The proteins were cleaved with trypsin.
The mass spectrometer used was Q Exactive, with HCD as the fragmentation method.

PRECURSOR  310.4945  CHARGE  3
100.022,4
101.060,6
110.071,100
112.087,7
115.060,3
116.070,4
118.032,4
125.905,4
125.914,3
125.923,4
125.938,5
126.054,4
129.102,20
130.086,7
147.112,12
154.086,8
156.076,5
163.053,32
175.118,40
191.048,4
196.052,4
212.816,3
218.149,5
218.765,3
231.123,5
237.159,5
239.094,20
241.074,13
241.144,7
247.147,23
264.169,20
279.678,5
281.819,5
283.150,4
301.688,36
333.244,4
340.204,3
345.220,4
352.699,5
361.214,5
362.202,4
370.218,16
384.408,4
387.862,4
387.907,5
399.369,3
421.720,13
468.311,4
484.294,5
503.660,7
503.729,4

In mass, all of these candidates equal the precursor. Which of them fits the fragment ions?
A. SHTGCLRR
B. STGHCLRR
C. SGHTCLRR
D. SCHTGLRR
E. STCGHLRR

D
Matched b and y ions per candidate: 2 for A, 2 for B, 2 for C, 5 for D and 2 for E.

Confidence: high
Fragment assignments: 175.118 y1+ | 301.688 y5++ | 370.218 y6++ | 247.147 y6+++ | 421.720 y7++ | 191.048 b2+ | 484.294 y4-NH3+ | 361.214 y6-H2O++ | 163.053 a2+ | 241.074 internal-CH | 110.071 Imm-H | 112.087 Imm-R-NH3